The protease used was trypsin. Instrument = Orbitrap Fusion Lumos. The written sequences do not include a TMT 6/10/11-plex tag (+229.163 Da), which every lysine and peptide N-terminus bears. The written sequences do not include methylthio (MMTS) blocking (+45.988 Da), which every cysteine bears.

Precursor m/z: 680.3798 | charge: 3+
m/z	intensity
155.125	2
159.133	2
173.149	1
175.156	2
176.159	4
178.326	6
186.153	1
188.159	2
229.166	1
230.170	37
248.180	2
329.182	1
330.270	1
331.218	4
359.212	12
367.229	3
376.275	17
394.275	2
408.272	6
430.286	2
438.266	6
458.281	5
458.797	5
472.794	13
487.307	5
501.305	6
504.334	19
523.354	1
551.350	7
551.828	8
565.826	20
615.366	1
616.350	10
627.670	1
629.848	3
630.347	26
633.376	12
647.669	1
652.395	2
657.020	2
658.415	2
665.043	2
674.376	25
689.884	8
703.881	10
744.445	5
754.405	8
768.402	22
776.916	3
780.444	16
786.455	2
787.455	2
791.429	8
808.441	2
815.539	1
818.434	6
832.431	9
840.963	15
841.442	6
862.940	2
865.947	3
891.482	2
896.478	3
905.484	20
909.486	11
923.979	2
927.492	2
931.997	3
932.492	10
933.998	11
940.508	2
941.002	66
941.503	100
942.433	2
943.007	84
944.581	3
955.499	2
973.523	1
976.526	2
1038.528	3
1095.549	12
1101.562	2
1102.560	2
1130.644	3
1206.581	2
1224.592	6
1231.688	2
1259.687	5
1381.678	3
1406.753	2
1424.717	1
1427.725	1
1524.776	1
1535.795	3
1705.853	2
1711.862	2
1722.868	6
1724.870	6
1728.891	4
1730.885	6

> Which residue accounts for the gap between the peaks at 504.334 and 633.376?
A gap of 129.042 fits glutamate (E), residue mass 129.043.

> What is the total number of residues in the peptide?
Residue count: 11.

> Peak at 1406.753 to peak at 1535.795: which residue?
Here the gap is 129.042, a match for glutamate (E) with its residue mass of 129.043.

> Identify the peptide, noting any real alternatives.
* EVKQ(deam)GEEFEQK, 0.99

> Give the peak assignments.
230.170 (intact tag), 331.218 (a1), 359.212 (b1), 376.275 (y1), 408.272 (b3^2+), 430.286 (a2), 458.281 (b2), 472.794 (b4^2+), 487.307 (y2-NH3), 501.305 (b5^2+), 504.334 (y2), 565.826 (b6^2+), 615.366 (y3-H2O), 616.350 (y3-NH3), 630.347 (b7^2+), 633.376 (y3), 674.376 (parent-H2O^3+), 703.881 (b8^2+), 768.402 (b9^2+), 780.444 (y4), 791.429 (y9^2+), 815.539 (b3), 832.431 (b10^2+), 840.963 (y10^2+), 891.482 (y5-H2O), 909.486 (y5), 944.581 (b4), 1038.528 (y6), 1095.549 (y7), 1130.644 (b6), 1206.581 (y8-H2O), 1224.592 (y8), 1231.688 (a7), 1259.687 (b7), 1406.753 (b8), 1535.795 (b9)

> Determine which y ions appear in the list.
y1, y2, y3, y4, y5, y6, y7, y8, y9 and y10.

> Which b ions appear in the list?
b1, b2, b3, b4, b5, b6, b7, b8, b9 and b10.

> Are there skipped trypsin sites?
1 in total, after K3.